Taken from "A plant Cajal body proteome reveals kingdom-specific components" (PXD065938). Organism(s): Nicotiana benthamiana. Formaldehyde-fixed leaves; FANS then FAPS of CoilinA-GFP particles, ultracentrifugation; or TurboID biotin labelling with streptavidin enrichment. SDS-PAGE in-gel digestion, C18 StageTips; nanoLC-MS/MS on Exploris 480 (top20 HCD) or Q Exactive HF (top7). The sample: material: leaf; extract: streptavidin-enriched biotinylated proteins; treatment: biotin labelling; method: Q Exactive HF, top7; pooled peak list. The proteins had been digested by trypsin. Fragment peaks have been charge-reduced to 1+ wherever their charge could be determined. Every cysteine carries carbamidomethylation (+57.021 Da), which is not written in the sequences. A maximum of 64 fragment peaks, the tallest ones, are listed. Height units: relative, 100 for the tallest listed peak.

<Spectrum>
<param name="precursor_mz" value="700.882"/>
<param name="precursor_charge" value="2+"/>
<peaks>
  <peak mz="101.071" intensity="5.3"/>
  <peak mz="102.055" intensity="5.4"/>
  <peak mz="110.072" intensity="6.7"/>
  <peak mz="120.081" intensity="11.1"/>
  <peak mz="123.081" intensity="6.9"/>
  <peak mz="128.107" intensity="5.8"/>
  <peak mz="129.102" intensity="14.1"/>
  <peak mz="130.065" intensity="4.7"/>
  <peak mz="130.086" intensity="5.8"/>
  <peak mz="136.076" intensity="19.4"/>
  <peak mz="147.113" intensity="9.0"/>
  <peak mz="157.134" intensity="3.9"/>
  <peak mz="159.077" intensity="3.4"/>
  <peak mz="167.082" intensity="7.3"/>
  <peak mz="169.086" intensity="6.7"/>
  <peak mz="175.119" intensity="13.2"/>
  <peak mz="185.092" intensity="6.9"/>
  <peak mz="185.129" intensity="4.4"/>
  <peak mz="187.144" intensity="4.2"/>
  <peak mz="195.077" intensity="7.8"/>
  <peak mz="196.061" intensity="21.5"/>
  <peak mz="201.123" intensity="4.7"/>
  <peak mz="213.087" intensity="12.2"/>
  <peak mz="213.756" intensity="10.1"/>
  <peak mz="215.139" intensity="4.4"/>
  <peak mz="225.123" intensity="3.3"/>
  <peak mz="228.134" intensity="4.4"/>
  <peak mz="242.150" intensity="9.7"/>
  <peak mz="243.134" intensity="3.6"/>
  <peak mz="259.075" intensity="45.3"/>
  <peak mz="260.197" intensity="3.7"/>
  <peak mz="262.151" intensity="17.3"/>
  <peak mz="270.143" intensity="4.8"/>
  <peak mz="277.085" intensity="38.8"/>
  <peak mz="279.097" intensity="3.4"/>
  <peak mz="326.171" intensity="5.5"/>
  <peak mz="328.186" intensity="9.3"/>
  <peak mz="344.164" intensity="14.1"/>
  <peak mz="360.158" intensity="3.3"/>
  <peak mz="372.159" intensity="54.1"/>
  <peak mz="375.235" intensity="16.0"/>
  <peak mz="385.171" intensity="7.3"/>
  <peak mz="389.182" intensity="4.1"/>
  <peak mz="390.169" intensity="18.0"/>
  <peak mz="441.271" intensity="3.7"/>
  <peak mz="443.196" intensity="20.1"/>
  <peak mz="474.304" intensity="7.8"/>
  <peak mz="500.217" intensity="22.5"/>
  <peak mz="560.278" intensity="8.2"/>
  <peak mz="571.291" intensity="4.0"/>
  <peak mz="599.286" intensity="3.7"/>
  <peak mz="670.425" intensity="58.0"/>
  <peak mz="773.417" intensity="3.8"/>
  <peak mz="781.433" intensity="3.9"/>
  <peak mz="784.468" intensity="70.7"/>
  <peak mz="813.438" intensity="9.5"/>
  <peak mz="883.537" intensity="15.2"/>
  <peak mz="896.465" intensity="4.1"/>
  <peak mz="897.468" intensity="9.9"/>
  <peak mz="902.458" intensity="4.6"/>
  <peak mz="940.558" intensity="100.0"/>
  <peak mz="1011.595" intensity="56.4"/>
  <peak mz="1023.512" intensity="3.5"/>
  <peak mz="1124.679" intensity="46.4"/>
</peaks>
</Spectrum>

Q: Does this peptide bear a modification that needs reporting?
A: Yes, the following: oxidation on M2.

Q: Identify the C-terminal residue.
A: R (arginine).

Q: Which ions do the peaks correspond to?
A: y1 +R 175.119, y2 +S 262.151, y3 +I 375.235, y4 +V 474.304, y6 +PV 670.425, y7 +N 784.468, y8 +V 883.537, y9 +G 940.558, y10 +A 1011.595, y11 +L 1124.679, b2 +EM[Oxidation] 277.085, b3 +L 390.169, b2-CH4SO 213.087, b2-H2O 259.075, b3-CH4SO 326.171, b3-H2O 372.159, b4-H2O 443.196, b5-H2O 500.217, b6-H2O 599.286, a1 102.055, int(LA-CO) 157.134, int(LA) 185.129, int(IS) 201.123, int(AGV) 228.134, int(LAG) 242.150

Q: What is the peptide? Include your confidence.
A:
1) EM[Oxidation]LAGVNPVVISR, 0.99

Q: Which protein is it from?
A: Lipoxygenase (9-lox, R4S2V6), residues 371 to 383.

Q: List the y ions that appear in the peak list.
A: y1, y2, y3, y4, y6, y7, y8, y9, y10 and y11.